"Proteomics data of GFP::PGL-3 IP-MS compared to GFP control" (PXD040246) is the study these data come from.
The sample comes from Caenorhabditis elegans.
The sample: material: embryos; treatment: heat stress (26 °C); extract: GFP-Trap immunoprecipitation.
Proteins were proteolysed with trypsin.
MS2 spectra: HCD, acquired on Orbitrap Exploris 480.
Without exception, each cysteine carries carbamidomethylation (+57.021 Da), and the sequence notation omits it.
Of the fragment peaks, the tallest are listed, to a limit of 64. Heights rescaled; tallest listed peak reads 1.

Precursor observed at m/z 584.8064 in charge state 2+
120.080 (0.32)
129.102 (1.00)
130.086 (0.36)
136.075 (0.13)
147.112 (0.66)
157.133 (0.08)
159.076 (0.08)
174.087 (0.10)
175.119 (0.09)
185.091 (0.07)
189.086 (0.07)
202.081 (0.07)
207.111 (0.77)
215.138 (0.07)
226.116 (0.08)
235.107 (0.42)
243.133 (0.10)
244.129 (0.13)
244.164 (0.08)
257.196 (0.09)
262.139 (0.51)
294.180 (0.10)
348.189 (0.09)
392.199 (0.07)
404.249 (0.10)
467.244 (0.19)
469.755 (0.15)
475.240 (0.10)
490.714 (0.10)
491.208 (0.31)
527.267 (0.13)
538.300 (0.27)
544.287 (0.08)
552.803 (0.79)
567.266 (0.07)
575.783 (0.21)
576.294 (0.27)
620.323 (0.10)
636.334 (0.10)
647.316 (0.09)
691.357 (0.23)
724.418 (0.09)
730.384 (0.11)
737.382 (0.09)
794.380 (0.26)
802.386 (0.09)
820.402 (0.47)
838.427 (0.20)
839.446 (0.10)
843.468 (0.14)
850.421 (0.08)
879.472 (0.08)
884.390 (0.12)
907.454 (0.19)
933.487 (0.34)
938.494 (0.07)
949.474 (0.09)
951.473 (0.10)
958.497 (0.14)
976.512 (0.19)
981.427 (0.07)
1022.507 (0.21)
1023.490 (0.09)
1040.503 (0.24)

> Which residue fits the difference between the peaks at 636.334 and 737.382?
Observed 101.048, residue mass 101.048, matched to threonine (T).

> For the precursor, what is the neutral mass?
Subtract 1.00728 from the m/z and multiply the result by 2: 1167.598 Da.

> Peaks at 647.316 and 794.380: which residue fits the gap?
The separation is 147.064, consistent with phenylalanine (F) at residue mass 147.068.

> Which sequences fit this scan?
KGVM[Oxidation]TGGFIDK (firm, 99%)

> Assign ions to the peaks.
| m/z | ion |
|---|---|
| 129.10 | y1-H2O |
| 552.80 | parent-CH4SO^2 |
| 147.11 | y1 |
| 262.14 | y2 |
| 130.09 | y1-NH3 |
| 120.08 | imm. F |
| 576.29 | parent-NH3^2 |
| 794.38 | b8 |
| 1040.50 | y10 |
| 1022.51 | b10 |
| 907.45 | b9 |
| 958.50 | b10-CH4SO |
| 843.47 | b9-CH4SO |
| 244.13 | y2-H2O |
| 730.38 | b8-CH4SO |
| 636.33 | y6 |
| 647.32 | b7 |
| 1023.49 | y10-NH3 |
| 257.20 | a3 |
| 737.38 | y7 |
| 879.47 | a9 |

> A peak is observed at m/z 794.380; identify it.
What appears at m/z 794.380 is b8, namely the first 8 residues (KGVMTGGF), charge 1+.